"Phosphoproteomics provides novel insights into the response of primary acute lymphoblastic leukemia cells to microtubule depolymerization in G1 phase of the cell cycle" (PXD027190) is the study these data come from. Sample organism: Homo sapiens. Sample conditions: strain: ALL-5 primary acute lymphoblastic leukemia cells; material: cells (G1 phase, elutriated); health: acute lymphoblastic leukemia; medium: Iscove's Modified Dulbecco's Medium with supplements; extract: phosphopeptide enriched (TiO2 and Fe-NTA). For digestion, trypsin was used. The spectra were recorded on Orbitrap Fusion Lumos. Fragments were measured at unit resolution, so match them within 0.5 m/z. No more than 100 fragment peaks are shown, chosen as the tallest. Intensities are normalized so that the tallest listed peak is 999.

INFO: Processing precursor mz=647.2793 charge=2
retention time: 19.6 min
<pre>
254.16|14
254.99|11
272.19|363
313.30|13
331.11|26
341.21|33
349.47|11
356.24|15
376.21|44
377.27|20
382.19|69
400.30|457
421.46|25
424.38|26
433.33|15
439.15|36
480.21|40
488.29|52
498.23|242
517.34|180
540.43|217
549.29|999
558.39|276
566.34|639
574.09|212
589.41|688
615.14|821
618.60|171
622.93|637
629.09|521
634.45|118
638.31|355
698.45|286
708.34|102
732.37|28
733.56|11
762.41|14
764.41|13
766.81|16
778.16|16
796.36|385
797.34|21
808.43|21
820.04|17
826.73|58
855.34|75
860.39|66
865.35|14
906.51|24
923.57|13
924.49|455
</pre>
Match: (tmt)-TS(ph)PIM(ox)S(ph)PR
Certainty: very high
Modifications: a TMT 6/10/11-plex tag on the N-terminus, phosphorylation on S2, oxidation on M5 and phosphorylation on S6
Molecular formula: C45[13C]4H87N12[15N]O21P2S
Theoretical neutral mass: 1292.5440 Da
Precursor mass error: +0.0 ppm
Share of listed intensity explained: 33%
Bonds covered: 5 of 7
Observed mass: 1292.544 Da
Residues whose order the peaks leave open: P3-I4, P7-R8
Ion assignments:
mz,ion
272.19,y2
331.11,b1
341.21,y3-H3PO4
400.30,b2-H3PO4
439.15,y3
480.21,b2-H2O
488.29,y4-H3PO4
498.23,b2
638.31,prec-H2O 2+
698.45,y6-H3PO4
708.34,b4
796.36,y6
797.34,y6 M+1
855.34,b5
865.35,y7-H3PO4
924.49,b6-H3PO4